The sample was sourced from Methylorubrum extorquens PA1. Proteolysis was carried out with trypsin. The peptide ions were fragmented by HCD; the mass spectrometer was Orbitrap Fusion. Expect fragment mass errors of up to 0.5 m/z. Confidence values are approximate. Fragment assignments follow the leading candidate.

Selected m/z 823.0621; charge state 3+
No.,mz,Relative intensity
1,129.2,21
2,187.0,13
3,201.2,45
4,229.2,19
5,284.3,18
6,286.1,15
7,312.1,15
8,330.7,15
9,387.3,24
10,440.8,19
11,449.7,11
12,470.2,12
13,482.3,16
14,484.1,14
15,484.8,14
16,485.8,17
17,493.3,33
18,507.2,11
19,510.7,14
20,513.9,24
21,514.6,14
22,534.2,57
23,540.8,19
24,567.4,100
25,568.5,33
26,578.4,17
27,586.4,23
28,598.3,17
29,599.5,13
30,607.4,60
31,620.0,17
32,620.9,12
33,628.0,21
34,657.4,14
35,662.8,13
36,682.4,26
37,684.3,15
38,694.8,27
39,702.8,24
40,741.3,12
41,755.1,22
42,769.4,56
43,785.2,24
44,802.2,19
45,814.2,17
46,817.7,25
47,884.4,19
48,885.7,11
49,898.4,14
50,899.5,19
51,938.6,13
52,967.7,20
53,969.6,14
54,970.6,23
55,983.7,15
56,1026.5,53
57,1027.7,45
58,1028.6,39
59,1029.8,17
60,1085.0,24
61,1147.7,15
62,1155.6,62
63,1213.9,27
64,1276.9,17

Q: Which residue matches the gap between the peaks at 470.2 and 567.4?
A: A residue mass of 97.1, that of proline (P), matches the observed gap of 97.2.

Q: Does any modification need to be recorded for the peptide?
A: None.

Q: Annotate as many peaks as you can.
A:
- y5++, 284.3
- y2, 312.1
- y4, 470.2
- b10++, 493.3
- y10++, 513.9
- y5, 567.4
- y5 13C, 568.5
- y11++, 578.4
- b12++, 607.4
- y12++, 628.0
- y6, 682.4
- y7, 769.4
- b9, 884.4
- y8, 898.4
- y9, 969.6
- y10, 1026.5
- y11, 1155.6

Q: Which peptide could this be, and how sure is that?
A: DGEGANKLVTVEVEGAESDPSAHR (0.99)

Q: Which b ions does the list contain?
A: b9, b10 and b12.

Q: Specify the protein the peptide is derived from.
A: Arginine biosynthesis bifunctional protein ArgJ (argJ, A0AAX3WFL6), residues 284 to 307.

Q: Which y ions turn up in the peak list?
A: y2, y4, y5, y6, y7, y8, y9, y10, y11 and y12.

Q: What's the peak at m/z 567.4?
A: You are looking at y5 at m/z 567.4, which corresponds to the last 5 residues (PSAHR), charge 1+.